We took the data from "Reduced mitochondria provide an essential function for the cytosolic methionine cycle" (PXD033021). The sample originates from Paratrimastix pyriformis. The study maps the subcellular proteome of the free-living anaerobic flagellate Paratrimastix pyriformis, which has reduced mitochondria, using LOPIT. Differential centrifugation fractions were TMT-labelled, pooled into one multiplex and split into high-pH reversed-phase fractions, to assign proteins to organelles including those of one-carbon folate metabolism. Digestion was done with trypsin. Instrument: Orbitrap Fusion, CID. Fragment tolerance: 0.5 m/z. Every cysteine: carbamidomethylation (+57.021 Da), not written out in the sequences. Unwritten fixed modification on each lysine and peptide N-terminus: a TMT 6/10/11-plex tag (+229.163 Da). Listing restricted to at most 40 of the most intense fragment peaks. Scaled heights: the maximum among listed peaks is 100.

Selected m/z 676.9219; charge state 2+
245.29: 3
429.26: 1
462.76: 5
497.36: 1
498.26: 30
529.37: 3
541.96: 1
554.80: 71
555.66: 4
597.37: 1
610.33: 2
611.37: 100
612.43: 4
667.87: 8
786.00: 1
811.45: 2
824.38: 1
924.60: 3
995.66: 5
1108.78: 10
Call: VAEPGQIAIIL
Match confidence: fairly high
PTMs: only the fixed ones
Chemical formula: C60[13C]4H110N13[15N]O17
Calculated mass: 1351.8278 Da
Matched intensity: 14%
Source protein: 60S ribosomal protein L6-B (PAPYR_9642, A0ABQ8UDH0)
Location: 2-12
Protein's organism: Paratrimastix pyriformis
Measured neutral mass: 1351.829 Da
Termini: one end was not made by the enzyme
Residues the ladder does not order: V1-E3, P4-Q6
Fragment matches:
ion	m/z
y2	245.29
y4	429.26
b3	529.37
p-H2O++	667.87
b6	811.45
b7	924.60
b8	995.66
b9	1108.78